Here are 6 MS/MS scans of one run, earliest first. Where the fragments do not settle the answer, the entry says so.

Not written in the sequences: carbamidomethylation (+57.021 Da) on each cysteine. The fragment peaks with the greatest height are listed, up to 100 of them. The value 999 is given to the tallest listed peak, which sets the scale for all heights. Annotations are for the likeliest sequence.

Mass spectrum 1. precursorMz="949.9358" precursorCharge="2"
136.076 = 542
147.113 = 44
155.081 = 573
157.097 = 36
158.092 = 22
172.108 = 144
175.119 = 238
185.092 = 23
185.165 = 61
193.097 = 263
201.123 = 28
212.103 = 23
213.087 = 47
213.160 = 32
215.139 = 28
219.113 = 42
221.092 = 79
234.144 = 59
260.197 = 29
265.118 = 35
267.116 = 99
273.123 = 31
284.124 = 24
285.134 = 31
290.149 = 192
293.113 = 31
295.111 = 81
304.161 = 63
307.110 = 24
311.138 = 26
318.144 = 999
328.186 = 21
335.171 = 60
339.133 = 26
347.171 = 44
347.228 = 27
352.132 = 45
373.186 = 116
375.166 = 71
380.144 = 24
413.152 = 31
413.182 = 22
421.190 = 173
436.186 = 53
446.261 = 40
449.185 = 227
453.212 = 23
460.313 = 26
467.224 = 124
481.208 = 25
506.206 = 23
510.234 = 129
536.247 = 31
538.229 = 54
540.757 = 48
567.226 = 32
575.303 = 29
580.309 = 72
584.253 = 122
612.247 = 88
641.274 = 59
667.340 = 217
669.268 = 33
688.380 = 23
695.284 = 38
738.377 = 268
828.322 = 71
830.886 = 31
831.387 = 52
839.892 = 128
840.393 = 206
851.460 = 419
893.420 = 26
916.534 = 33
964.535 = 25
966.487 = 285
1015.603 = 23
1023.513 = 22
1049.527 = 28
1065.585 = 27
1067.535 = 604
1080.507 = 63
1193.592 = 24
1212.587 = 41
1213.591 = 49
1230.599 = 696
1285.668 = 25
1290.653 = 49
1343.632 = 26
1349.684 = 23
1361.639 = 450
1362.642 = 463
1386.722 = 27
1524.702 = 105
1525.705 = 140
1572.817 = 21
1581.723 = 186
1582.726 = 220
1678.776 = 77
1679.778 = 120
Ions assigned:
136.076 → immonium Y
155.081 → int. PG
158.092 → y1-NH3
175.119 → y1
193.097 → a2
201.123 → int. SI
221.092 → b2
265.118 → int. YT
267.116 → int. YM-CO
290.149 → a3
293.113 → int. YE
295.111 → int. YM
304.161 → y2
318.144 → b3
347.171 → a4
352.132 → int. GYM
375.166 → b4
380.144 → int. YTD
449.185 → int. PGYM
467.224 → y3
481.208 → int. YPGY
510.234 → a5
538.229 → b5
580.309 → y4
612.247 → int. PGYMY
641.274 → a6
667.340 → y5
669.268 → b6
738.377 → y6
830.886 → y14-H2O++
831.387 → y14-H2O++ isotope
839.892 → y14++
840.393 → y14++ isotope
851.460 → y7
966.487 → y8
1049.527 → y9-H2O
1067.535 → y9
1212.587 → y10-H2O
1213.591 → y10-H2O isotope
1230.599 → y10
1343.632 → y11-H2O
1361.639 → y11
1362.642 → y11 isotope
1524.702 → y12
1525.705 → y12 isotope
1581.723 → y13
1582.726 → y13 isotope
1678.776 → y14
1679.778 → y14 isotope
ID: GYPGYMYTDLASIYER
Conf.: about even
Also possible: GYPGYMYTDLASLYER, about even
The sequence fits with Ile and with Leu.

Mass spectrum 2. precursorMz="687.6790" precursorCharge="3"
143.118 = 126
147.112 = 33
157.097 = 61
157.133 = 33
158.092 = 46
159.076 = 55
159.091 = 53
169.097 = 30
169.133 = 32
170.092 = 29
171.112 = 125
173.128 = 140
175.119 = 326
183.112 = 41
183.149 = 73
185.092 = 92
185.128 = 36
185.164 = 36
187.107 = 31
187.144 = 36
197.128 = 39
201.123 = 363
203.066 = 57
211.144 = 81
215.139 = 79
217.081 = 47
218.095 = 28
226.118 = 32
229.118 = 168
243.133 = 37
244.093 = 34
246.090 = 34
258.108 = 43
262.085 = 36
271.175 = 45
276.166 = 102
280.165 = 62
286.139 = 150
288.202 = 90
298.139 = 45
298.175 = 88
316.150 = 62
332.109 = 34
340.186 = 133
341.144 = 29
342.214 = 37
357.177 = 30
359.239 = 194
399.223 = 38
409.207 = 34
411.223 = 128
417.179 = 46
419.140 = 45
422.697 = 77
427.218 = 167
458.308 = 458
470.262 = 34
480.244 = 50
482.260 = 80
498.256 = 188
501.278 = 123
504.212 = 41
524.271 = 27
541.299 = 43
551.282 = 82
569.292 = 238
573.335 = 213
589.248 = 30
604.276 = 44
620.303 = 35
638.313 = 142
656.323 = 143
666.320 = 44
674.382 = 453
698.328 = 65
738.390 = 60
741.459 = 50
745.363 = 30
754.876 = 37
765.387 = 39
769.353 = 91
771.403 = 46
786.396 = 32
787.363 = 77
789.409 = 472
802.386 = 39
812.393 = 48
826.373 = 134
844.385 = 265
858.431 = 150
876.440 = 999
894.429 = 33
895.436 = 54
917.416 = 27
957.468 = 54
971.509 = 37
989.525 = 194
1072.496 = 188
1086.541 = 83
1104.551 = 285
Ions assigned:
143.118 → int. GI-CO
157.097 → a2
157.133 → int. AI-CO
158.092 → y1-NH3
159.076 → int. AS
171.112 → int. GI
173.128 → int. LS-CO
175.119 → y1
183.112 → int. LS-H2O
183.149 → int. PL-CO
185.092 → b2
185.128 → int. AI
201.123 → int. LS
203.066 → int. SD
211.144 → int. PL
215.139 → int. LE-CO
217.081 → int. DT
229.118 → int. ID
243.133 → int. LE
271.175 → y2-NH3
280.165 → b3-H2O
286.139 → int. GID
288.202 → y2
298.139 → int. DLS-H2O
298.175 → b3
316.150 → int. DLS
332.109 → int. DTD
340.186 → int. PLE
342.214 → y3-NH3
359.239 → y3
399.223 → a4
409.207 → b4-H2O
411.223 → int. PLEA
417.179 → int. MGID
419.140 → int. SDTD
427.218 → b4
458.308 → y4
470.262 → a5
480.244 → b5-H2O
482.260 → int. PLEAA
498.256 → b5
541.299 → a6
551.282 → b6-H2O
569.292 → b6
573.335 → y5
638.313 → b7-H2O
656.323 → b7
674.382 → y6
769.353 → b8-H2O
771.403 → y7-H2O
787.363 → b8
789.409 → y7
826.373 → b9-H2O
844.385 → b9
858.431 → y8-H2O
876.440 → y8
957.468 → b10
971.509 → y9-H2O
989.525 → y9
1072.496 → b11
1086.541 → y10-H2O
1104.551 → y10
ID: SPLEAASMGIDLSDTDVAIR
Conf.: almost certain

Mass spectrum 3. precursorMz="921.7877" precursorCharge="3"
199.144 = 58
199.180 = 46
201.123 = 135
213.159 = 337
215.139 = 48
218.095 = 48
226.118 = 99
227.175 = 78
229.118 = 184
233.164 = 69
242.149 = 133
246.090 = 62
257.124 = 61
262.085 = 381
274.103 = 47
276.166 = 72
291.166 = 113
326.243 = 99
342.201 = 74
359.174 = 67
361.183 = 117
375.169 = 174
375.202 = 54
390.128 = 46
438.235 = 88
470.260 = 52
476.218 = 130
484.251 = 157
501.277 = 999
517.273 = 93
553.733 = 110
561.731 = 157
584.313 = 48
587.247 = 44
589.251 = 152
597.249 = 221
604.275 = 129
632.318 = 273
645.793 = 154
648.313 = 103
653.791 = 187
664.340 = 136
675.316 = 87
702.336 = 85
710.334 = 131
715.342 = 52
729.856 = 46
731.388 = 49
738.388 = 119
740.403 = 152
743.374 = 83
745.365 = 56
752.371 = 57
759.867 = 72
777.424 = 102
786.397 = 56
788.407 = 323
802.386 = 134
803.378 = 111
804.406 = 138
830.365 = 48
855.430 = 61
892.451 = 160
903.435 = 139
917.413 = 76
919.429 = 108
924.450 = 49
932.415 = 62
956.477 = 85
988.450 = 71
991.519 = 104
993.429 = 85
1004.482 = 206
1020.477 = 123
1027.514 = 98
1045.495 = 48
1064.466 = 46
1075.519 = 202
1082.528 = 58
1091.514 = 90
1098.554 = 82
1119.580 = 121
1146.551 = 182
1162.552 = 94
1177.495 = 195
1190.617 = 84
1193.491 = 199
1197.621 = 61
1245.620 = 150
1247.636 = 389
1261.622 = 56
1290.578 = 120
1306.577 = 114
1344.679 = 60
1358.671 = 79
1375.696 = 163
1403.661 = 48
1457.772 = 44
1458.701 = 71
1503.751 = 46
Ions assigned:
242.149 → int. GAI
262.085 → b2
274.103 → int. TDG
276.166 → y2
326.243 → int. ILV
375.169 → b3
476.218 → b4
484.251 → y4-NH3
501.277 → y4
587.247 → b6-NH3
604.275 → b6
632.318 → y5
664.340 → y13-NH3++
675.316 → b7
731.388 → y6
777.424 → y15-NH3++
788.407 → y7
803.378 → b8
903.435 → y8
1004.482 → y9
1075.519 → y10
1146.551 → y11
1193.491 → b12
1245.620 → y12
1306.577 → b13
1457.772 → y14
ID: NM(+15.99)ITGAAQM(+15.99)DGAILVVAATDGVMPQTR
Conf.: almost certain

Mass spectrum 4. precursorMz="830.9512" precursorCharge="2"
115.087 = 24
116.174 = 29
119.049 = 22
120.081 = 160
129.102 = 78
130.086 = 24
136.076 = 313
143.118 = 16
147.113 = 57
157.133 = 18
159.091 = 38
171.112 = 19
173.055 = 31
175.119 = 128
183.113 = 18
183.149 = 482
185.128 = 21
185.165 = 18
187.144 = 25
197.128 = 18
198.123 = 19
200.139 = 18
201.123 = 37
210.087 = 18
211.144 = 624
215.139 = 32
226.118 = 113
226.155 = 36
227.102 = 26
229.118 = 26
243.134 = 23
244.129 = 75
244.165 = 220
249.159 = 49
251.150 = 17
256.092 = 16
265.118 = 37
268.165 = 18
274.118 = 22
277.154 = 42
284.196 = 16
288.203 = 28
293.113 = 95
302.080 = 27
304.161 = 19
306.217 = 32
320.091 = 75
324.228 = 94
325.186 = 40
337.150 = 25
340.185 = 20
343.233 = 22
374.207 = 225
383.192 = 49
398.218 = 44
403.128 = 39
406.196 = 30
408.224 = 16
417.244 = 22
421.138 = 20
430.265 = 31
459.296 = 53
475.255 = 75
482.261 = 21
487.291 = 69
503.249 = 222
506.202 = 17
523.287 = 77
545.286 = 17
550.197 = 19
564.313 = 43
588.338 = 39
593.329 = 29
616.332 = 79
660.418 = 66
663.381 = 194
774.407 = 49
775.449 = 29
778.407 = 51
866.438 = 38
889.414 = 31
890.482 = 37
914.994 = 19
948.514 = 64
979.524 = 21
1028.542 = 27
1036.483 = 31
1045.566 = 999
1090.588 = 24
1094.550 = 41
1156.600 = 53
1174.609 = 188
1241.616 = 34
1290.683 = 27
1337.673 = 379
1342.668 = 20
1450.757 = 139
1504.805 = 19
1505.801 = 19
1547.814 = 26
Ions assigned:
120.081 → immonium F
136.076 → immonium Y
143.118 → int. GL-CO
171.112 → int. GL
175.119 → y1
183.149 → a2
201.123 → int. LD-CO
211.144 → b2
215.139 → int. LE-CO
227.102 → int. EP
229.118 → int. LD
243.134 → int. LE
249.159 → int. IY-CO
265.118 → int. YE-CO
268.165 → int. PGL
277.154 → int. IY
293.113 → int. YE
304.161 → y2
306.217 → b3-H2O
324.228 → b3
374.207 → int. PIY
383.192 → int. PGLD
406.196 → int. IYE
417.244 → y3
459.296 → a4
475.255 → int. LDVF
482.261 → int. PGLDV
487.291 → b4
503.249 → int. PIYE
523.287 → y9++
564.313 → y4
588.338 → a5
616.332 → b5
663.381 → y5
774.407 → y13++
778.407 → y6
948.514 → y8
1028.542 → y9-NH3
1045.566 → y9
1156.600 → y10-H2O
1174.609 → y10
1337.673 → y11
1450.757 → y12
1547.814 → y13
ID: IPIYEPGLDVFLER
Conf.: almost certain

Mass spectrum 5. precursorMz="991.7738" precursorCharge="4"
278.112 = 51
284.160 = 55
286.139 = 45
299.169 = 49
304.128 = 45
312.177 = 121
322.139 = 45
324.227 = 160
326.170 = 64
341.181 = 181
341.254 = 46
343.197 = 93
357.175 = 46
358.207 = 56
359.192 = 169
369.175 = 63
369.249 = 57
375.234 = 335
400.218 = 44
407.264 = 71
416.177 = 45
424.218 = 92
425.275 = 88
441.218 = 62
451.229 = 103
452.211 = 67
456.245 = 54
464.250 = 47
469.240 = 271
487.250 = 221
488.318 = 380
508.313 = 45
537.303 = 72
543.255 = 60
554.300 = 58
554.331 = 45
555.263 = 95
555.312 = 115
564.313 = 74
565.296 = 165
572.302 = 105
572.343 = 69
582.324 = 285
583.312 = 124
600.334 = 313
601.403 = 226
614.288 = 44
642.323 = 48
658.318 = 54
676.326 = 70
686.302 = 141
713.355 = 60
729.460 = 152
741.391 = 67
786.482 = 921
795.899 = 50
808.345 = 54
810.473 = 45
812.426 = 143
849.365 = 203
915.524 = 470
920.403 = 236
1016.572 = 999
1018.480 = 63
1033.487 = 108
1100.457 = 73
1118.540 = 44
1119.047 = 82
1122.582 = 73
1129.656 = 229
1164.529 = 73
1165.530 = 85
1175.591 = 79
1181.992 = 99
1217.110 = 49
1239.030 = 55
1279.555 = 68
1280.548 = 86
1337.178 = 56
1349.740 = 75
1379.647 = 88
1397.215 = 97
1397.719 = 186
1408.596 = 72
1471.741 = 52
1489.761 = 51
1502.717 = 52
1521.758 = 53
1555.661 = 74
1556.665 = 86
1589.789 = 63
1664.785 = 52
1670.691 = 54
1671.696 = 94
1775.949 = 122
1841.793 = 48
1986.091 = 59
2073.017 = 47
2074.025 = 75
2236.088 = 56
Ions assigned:
299.169 → int. GQI
304.128 → int. TGY-H2O
322.139 → int. TGY
324.227 → int. LPI
326.170 → int. IPD
341.181 → b4-H2O
343.197 → int. ITQ
358.207 → y3-NH3
359.192 → b4
375.234 → y3
416.177 → int. TEGQ
425.275 → int. PILT
469.240 → b5-H2O
487.250 → b5
488.318 → y4
572.343 → a6
582.324 → b6-H2O
583.312 → b6-NH3
600.334 → b6
601.403 → y5
729.460 → y6
786.482 → y7
810.473 → b8
915.524 → y8
1016.572 → y9
1129.656 → y10
1349.740 → y12
1397.215 → y25++
1397.719 → y25++ isotope
1589.789 → b29++
1775.949 → y16
1986.091 → y18
ID: GSITQLPILTM(+15.99)PEDDITHPIPDLTGYITEGQIILSR
Conf.: highly likely

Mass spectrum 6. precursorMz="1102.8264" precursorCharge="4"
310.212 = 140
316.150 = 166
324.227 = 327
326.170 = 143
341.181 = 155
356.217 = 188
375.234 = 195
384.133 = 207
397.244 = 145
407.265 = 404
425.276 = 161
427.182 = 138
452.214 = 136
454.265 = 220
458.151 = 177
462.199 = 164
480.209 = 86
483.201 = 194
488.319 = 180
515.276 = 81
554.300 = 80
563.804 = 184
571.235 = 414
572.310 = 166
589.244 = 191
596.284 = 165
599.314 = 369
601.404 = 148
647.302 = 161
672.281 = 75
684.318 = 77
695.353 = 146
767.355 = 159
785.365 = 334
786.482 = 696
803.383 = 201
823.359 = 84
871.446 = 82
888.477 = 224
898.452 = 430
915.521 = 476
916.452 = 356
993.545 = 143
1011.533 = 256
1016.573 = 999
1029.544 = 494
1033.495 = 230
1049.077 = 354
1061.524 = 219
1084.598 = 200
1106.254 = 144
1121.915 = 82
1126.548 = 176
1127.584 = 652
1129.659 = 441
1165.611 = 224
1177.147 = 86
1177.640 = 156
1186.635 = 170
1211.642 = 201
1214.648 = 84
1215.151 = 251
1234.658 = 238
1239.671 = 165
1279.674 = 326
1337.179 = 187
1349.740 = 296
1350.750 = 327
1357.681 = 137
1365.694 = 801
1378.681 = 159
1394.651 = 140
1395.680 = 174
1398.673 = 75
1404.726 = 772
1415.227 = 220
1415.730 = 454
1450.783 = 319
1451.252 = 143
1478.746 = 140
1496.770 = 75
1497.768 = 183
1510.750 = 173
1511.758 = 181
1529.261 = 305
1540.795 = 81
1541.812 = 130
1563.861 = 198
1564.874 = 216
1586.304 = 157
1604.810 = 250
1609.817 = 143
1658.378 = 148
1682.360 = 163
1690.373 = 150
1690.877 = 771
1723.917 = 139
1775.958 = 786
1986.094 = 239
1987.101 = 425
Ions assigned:
316.150 → b3
324.227 → int. LIP
326.170 → int. IPD
375.234 → y3
425.276 → int. TLIP
427.182 → b4-H2O
488.319 → y4
571.235 → b6-H2O
572.310 → int. PILTM(+15.99)
589.244 → b6
601.404 → y5
647.302 → int. PDLTGY
684.318 → b7-H2O
785.365 → b8-H2O
786.482 → y7
803.383 → b8
888.477 → y16++
898.452 → b9-H2O
915.521 → y8
916.452 → b9
993.545 → y18++
1011.533 → b10-H2O
1016.573 → y9
1029.544 → b10
1129.659 → y10
1239.671 → b12
1349.740 → y12
1350.750 → y12 isotope
1365.694 → b25++
1404.726 → y25++
1450.783 → y13
1563.861 → y14
1564.874 → y14 isotope
1658.378 → y30-CH4SO++
1690.373 → y30++
1775.958 → y16
1986.094 → y18
1987.101 → y18 isotope
ID: IDSEGSITLIPILTM(+15.99)PEDDKTHPIPDLTGYITEGQIILSR
Conf.: almost certain

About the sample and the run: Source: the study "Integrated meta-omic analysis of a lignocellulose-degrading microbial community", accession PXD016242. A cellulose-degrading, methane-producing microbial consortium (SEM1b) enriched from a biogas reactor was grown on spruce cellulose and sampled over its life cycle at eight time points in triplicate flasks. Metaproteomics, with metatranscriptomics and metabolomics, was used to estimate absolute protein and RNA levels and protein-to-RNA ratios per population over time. Cells separated from substrate by centrifugation, bead-beating lysis, SDS-PAGE with each lane cut into 16 slices, in-gel trypsin digestion, C18 desalting; nanoLC-MS/MS on Q Exactive, 90 min gradient, data-dependent top-10, label-free quantification. Conditions of this sample: organism: SEM1b microbial consortium (Ruminiclostridium thermocellum, Coprothermobacter proteolyticus, Methanothermobacter thermautotrophicus and others); material: cells from culture; medium: spruce cellulose medium; time: 18 h. The digest was prepared with trypsin. These are HCD spectra acquired on Q Exactive.